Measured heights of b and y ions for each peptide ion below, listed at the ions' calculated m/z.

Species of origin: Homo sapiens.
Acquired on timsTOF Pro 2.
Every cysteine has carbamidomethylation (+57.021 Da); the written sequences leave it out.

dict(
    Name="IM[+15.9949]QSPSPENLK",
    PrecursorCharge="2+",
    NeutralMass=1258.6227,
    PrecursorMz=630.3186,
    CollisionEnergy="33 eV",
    mzs=[261.127,389.185,476.217,600.335,784.420,871.452],
    intensities=[55,57,100,61,82,24],
    assignment=["b2","b3","b4","y5","y7","y8"]
)

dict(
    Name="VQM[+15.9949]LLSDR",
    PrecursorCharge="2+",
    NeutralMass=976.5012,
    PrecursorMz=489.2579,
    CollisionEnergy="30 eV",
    mzs=[228.134,375.170,377.178,488.254,490.262,601.338,603.346,750.381,878.440],
    intensities=[100,65,91,53,32,40,16,69,14],
    assignment=["b2","b3","y3","b4","y4","b5","y5","y6","y7"]
)

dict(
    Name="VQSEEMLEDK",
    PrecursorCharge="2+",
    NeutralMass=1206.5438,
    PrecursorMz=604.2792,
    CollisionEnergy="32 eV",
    mzs=[228.134,262.140,315.166,391.182,444.209,504.266,573.251,635.307,704.292,764.349,893.392,980.424,1108.483],
    intensities=[88,39,30,74,26,32,13,93,49,89,99,100,12],
    assignment=["b2","y2","b3","y3","b4","y4","b5","y5","b6","y6","y7","y8","y9"]
)

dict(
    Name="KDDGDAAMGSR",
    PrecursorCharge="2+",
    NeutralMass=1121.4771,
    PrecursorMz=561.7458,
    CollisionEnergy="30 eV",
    mzs=[244.129,319.172,359.156,450.213,521.250,531.205,592.287,602.242,673.279,707.314,764.336,804.319,861.341,879.362,994.389],
    intensities=[62,50,20,100,64,88,59,42,29,60,98,10,21,94,88],
    assignment=["b2","y3","b3","y4","y5","b5","y6","b6","b7","y7","y8","b8","b9","y9","y10"]
)

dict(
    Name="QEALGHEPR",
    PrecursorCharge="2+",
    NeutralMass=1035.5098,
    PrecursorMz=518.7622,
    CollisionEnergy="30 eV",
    mzs=[258.108,272.172,329.146,401.214,538.273,595.295,708.379,765.353,779.416,862.405,908.458],
    intensities=[73,70,24,100,56,76,50,12,65,31,45],
    assignment=["b2","y2","b3","y3","y4","y5","y6","b7","y7","b8","y8"]
)

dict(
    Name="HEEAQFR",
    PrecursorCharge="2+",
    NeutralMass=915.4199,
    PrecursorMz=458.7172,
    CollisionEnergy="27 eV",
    mzs=[267.109,322.187,396.151,450.246,467.188,521.283,595.247,650.326,742.315,779.368],
    intensities=[42,35,11,10,13,38,14,90,15,100],
    assignment=["b2","y2","b3","y3","b4","y4","b5","y5","b6","y6"]
)

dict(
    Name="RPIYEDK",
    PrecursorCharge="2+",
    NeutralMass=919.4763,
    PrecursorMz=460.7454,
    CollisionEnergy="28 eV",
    mzs=[254.161,262.140,367.245,391.182,530.309,554.246,659.351,667.330,764.383,774.378],
    intensities=[17,31,41,17,78,33,62,5,31,100],
    assignment=["b2","y2","b3","y3","b4","y4","b5","y5","y6","b6"]
)

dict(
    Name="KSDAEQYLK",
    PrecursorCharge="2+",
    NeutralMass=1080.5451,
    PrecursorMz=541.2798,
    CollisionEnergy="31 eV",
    mzs=[423.260,551.319,659.299,751.398,822.363,866.425,935.447,953.457],
    intensities=[83,53,72,43,19,40,100,91],
    assignment=["y3","y4","b6","y6","b7","y7","b8","y8"]
)

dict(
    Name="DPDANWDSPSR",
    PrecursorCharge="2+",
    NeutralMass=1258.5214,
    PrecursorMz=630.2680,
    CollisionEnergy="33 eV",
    mzs=[213.087,262.151,328.114,359.204,399.151,446.236,513.194,561.263,699.273,747.342,814.300,861.385,932.422,1047.449],
    intensities=[43,55,34,38,75,100,36,30,26,45,22,46,80,40],
    assignment=["b2","y2","b3","y3","b4","y4","b5","y5","b6","y6","b7","y7","y8","y9"]
)

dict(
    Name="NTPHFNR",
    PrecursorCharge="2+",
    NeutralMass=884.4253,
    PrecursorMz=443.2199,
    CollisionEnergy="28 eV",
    mzs=[216.098,289.162,436.230,450.210,573.289,597.278,670.342,711.321,771.390],
    intensities=[19,6,70,9,61,4,100,2,6],
    assignment=["b2","y2","y3","b4","y4","b5","y5","b6","y6"]
)